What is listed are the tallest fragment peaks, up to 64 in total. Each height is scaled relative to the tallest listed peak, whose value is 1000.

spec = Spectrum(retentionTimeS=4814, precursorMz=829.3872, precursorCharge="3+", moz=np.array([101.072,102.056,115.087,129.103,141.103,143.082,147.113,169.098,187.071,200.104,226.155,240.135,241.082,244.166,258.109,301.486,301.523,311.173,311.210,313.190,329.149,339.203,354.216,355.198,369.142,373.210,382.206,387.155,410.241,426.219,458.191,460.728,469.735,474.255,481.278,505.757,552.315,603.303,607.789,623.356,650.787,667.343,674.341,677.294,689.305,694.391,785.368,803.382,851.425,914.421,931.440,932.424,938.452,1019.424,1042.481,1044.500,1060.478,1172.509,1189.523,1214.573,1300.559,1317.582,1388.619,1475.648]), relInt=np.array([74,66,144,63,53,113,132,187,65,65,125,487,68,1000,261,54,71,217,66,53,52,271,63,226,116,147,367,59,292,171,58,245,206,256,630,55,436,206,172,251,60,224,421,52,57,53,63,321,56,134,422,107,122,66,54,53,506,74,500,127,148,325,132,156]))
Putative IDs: {"AAPAAVAAADTTSAQEEQEAETEPK": 0.99}
Modified residues: none | Elemental formula: C102H164N28O44 | Mass error: -2.4 ppm | Backbone bonds with an ion: 21 of 24 | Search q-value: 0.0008 | Measured neutral mass: 2485.140 Da | Cleavage: one end was not made by the enzyme | Order not shown by the fragments: D10-T12
Annotation: immonium Q = 101.072, immonium E = 102.056, a2 = 115.087, y1-H2O = 129.103, int. AP-CO = 141.103, b2 = 143.082, y1 = 147.113, int. AP = 169.098, int. AD = 187.071, int. AQ = 200.104, y2-H2O = 226.155, b3 = 240.135, y2 = 244.166, int. QE = 258.109, b4 = 311.173, int. AAVA = 313.190, int. AQE = 329.149, int. PAAV = 339.203, a5 = 354.216, y3-H2O = 355.198, int. QEE-H2O = 369.142, y3 = 373.210, b5 = 382.206, int. QEE = 387.155, int. PAAVA = 410.241, int. AQEE = 458.191, y4 = 474.255, b6 = 481.278, b7 = 552.315, y5 = 603.303, b8 = 623.356, y11-NH3++ = 650.787, y6 = 674.341, b9 = 694.391, y7-H2O = 785.368, y7 = 803.382, y8-NH3 = 914.421, y8 = 931.440, y9-H2O = 1042.481, y9 = 1060.478, y10-NH3 = 1172.509, y10 = 1189.523, y11-NH3 = 1300.559, y11 = 1317.582, y12 = 1388.619, y13 = 1475.648

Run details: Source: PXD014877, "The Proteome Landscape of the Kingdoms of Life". Sample details: organism: Gallus gallus; fraction: high-pH fraction 7. Enzyme: trypsin. Tandem mass spectra were obtained on Q Exactive by means of HCD fragmentation.